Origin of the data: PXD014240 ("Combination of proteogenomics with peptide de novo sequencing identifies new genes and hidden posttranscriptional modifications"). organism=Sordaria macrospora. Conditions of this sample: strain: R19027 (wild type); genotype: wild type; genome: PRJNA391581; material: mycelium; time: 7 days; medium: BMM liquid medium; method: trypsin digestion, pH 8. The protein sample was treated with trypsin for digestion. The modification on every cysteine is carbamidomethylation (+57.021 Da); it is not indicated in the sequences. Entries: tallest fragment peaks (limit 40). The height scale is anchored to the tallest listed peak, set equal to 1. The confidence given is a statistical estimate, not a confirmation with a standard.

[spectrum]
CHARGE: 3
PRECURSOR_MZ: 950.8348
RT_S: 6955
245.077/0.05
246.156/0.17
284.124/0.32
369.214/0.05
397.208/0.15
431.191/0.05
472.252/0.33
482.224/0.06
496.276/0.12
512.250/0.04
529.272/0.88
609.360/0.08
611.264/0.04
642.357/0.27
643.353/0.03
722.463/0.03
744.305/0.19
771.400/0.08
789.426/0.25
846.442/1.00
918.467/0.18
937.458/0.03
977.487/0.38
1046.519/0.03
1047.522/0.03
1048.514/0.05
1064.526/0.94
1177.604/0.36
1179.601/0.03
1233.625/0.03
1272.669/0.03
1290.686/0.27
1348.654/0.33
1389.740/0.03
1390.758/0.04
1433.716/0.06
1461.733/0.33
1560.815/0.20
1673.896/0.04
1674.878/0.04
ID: KIEGSQQFFPADLVLLSMGFLGPEAR
Confidence: 99%
PTMs: none
Molecular formula: C131H204N32O37S
Calculated mass: 2849.4786 Da
Precursor error: +1.4 ppm
Intensity explained: 91%
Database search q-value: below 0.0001
Protein: Glutamate synthase [NADH] (SMACR_02431, A0A8S8ZNE8)
Species: Sordaria macrospora
Measured neutral mass: 2849.483 Da
Fragment annotation: y2+ 246.16, internal PAD 284.12, internal PADL 397.21, internal FPAD 431.19, y4+ 472.25, internal PADLV 496.28, y5-NH3+ 512.25, y5+ 529.27, internal PADLVL 609.36, y6+ 642.36, b7+ 771.40, y7+ 789.43, y8+ 846.44, b8+ 918.47, y9+ 977.49, b9-H2O+ 1047.52, b9-NH3+ 1048.51, y10+ 1064.53, y11+ 1177.60, b11+ 1233.63, y12-H2O+ 1272.67, y12+ 1290.69, b12+ 1348.65, b13+ 1461.73, b14+ 1560.82, b15+ 1673.90